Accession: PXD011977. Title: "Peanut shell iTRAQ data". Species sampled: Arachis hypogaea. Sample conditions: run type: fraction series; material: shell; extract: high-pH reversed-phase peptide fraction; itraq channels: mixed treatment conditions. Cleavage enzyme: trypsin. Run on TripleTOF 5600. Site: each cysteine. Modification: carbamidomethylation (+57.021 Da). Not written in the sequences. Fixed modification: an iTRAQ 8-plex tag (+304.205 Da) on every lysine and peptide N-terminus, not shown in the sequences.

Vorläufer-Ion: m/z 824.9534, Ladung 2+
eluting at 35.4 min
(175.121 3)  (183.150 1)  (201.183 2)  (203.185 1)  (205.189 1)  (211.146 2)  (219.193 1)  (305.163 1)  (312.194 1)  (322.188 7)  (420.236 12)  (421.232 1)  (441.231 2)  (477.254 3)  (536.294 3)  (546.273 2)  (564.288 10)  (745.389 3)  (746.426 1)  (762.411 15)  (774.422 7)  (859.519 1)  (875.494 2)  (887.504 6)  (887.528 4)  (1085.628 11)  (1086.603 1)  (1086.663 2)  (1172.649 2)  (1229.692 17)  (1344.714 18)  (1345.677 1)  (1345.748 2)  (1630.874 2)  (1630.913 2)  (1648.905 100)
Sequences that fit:
1) DGSPLIPLTEFR	very high
Modified residues: only the fixed ones
Calculated monoisotopic mass: 1647.9139 Da
Share of listed intensity explained: 82%
Bonds covered: 7 of 11
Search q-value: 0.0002
Protein's organism: Arachis hypogaea
Assignments:
(175.121 3)(y1)  (183.150 1)(?)  (201.183 2)(?)  (203.185 1)(?)  (205.189 1)(?)  (211.146 2)(?)  (219.193 1)(?)  (305.163 1)(y2-17)  (312.194 1)(?)  (322.188 7)(y2)  (420.236 12)(b1)  (421.232 1)(?)  (441.231 2)(PLTE internal)  (477.254 3)(b2)  (536.294 3)(a3)  (546.273 2)(b3-18)  (564.288 10)(b3)  (745.389 3)(y6-17)  (746.426 1)(a5)  (762.411 15)(y6)  (774.422 7)(b5)  (859.519 1)(?)  (875.494 2)(y7)  (887.504 6)(b6)  (887.528 4)(?)  (1085.628 11)(y9)  (1086.603 1)(?)  (1086.663 2)(?)  (1172.649 2)(y10)  (1229.692 17)(y11)  (1344.714 18)(?)  (1345.677 1)(?)  (1345.748 2)(?)  (1630.874 2)(?)  (1630.913 2)(?)  (1648.905 100)(precursor)